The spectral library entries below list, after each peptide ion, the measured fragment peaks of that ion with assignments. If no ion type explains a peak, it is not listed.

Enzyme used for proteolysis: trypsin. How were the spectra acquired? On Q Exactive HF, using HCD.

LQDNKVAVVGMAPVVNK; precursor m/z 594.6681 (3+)
104.053=12% M immonium
129.103=39% y1-H2O
147.113=30% y1
225.123=33% b2-NH3
242.149=23% b2
261.157=31% y2
278.678=15% y5^2
296.196=14% int. PVV
339.166=41% b3-H2O
357.177=9% b3
358.172=10% int. DNK
360.224=27% y3
504.280=8% b10-NH3^2
556.345=100% y5
627.380=37% y6
698.387=13% b6
758.417=15% y7
769.413=46% b7
815.444=98% y8
868.488=49% b8
914.516=35% y9
How sure: 0.99

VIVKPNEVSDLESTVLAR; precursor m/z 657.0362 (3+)
175.119=20% y1
185.165=71% a2
201.123=11% int. TV
213.160=60% b2
215.139=6% int. LE-CO
228.170=11% int. VK
243.133=6% int. LE
246.156=20% y2
312.228=11% b3
341.146=6% int. PNE
359.239=30% y3
390.733=10% b7^2
458.307=23% y4
469.239=5% int. KPNE
541.300=16% b10^2
559.356=33% y5
646.388=100% y6
780.461=40% b7
1003.535=14% y9
1081.588=45% b10
1090.583=32% y10
How sure: 0.99